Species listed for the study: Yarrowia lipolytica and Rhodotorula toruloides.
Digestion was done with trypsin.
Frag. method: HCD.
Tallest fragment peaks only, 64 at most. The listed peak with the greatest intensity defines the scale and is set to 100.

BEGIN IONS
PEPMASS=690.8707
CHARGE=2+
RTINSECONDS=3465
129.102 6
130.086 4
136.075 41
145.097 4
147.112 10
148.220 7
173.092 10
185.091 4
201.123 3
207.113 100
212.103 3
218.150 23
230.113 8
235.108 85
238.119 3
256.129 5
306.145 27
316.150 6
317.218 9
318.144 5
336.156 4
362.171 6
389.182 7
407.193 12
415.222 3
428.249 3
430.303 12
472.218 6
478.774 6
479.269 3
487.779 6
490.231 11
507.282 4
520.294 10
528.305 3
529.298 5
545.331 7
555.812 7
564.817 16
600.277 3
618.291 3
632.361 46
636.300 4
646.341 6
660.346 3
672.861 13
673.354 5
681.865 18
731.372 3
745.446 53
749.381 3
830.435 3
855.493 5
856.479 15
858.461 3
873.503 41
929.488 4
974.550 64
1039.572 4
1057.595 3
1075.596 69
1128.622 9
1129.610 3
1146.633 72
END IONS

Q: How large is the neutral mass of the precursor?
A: Evaluating 2 × (m/z − 1.00728) gives 1379.727 Da.

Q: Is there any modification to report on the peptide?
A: No, none to report.

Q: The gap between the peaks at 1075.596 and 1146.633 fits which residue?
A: The distance between the peaks is 71.037, which fits the residue mass of alanine (A), 71.037.

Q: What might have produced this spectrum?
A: AYATTQLSDLVAK (0.99)

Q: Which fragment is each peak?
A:
  129.102 y_1-H2O
  130.086 y_1-NH3
  136.075 Y immonium
  145.097 internal-AT-CO
  147.112 y_1
  173.092 internal-AT
  201.123 y_2-NH3
  207.113 a_2
  212.103 internal-TQ-H2O
  218.150 y_2
  230.113 internal-TQ
  235.108 b_2
  306.145 b_3
  316.150 internal-LSD
  317.218 y_3
  318.144 internal-YAT-H2O
  336.156 internal-YAT
  389.182 b_4-H2O
  407.193 b_4
  415.222 internal-SDLV
  428.249 y_8-H2O++
  430.303 y_4
  478.774 y_9-H2O++
  479.269 y_9-NH3++
  487.779 y_9++
  490.231 b_5-H2O
  528.305 y_5-NH3
  529.298 y_10-H2O++
  545.331 y_5
  564.817 y_11-H2O++
  618.291 b_6-H2O
  632.361 y_6
  636.300 b_6
  646.341 y_12-H2O++
  681.865 precursor-H2O++
  731.372 b_7-H2O
  745.446 y_7
  749.381 b_7
  855.493 y_8-H2O
  856.479 y_8-NH3
  873.503 y_8
  974.550 y_9
  1057.595 y_10-H2O
  1075.596 y_10
  1128.622 y_11-H2O
  1129.610 y_11-NH3
  1146.633 y_11

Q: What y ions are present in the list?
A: y1, y2, y3, y4, y5, y6, y7, y8, y9, y10 and y11.